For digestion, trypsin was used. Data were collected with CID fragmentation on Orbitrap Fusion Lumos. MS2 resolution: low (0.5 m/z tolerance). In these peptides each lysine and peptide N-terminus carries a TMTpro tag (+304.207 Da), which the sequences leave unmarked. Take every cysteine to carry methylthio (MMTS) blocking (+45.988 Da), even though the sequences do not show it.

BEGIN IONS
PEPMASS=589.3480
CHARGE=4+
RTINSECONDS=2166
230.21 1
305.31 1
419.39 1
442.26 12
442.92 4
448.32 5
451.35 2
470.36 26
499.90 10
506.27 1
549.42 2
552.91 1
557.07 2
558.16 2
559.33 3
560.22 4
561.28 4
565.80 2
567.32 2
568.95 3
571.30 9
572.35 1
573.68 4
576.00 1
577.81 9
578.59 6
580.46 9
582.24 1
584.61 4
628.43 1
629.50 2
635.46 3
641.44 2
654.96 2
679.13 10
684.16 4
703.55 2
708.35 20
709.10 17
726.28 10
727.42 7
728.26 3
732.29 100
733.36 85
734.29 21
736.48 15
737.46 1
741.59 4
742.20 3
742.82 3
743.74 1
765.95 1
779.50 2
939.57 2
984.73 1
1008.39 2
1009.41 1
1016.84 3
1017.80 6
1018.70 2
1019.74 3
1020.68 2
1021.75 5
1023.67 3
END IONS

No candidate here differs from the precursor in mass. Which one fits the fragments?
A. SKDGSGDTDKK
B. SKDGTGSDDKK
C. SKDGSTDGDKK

SKDGTGSDDKK, listed as B.

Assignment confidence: 99%
Labelled peaks: 442.26 is y2++; 499.90 is y3++; 708.35 is y8++; 470.36 is b3++; 549.42 is b5++; 577.81 is b6++; 679.13 is b8++; 736.48 is b9++; 568.95 is b6-H2O++